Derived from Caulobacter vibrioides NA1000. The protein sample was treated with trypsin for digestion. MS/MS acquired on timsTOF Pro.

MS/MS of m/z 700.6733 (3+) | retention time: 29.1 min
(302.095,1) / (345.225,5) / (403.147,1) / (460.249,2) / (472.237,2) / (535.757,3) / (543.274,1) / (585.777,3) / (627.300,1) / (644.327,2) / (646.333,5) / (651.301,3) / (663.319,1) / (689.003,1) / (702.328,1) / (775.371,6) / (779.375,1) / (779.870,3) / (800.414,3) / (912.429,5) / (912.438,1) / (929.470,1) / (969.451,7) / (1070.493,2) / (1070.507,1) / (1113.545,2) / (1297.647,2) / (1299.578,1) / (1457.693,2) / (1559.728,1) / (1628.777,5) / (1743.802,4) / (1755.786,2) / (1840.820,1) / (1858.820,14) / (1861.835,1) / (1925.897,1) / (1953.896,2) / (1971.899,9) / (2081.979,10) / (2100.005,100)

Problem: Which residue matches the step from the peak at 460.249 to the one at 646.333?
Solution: The interval measures 186.084 and matches tryptophan (W), residue mass 186.079.

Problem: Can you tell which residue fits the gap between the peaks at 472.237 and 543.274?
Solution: Measured gap 71.037 versus residue mass 71.037: a match to alanine (A).

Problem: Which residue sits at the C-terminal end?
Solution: The residue is arginine (R).

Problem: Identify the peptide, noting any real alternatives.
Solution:
* KIDDATGVETTGHEWDGIR (secure, 99%)

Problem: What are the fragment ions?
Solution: 345.225: y(3)+; 403.147: DDAT internal; 460.249: y(4)+; 472.237: b(4)+; 535.757: y(9)++; 543.274: b(5)+; 585.777: b(12)-H2O++; 627.300: b(6)-NH3+; 644.327: b(6)+; 646.333: y(5)+; 663.319: b(13)++; 775.371: y(6)+; 779.375: y(14)++; 800.414: b(8)+; 912.429: y(7)+; 929.470: b(9)+; 969.451: y(8)+; 1070.507: y(9)+; 1113.545: b(11)-H2O+; 1628.777: y(15)+; 1743.802: y(16)+; 1755.786: b(16)+; 1840.820: y(17)-H2O+; 1858.820: y(17)+; 1925.897: b(18)+; 1953.896: y(18)-H2O+; 1971.899: y(18)+; 2100.005: prec+

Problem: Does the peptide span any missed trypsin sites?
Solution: Total missed: 1 (after K1).

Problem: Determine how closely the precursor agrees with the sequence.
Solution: Compared with the calculated m/z (700.6713), the error amounts to +2.9 ppm.

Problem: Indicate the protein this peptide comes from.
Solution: Cbb3-type cytochrome c oxidase subunit (ccoP, A0A0H3C806), residues 5 to 23.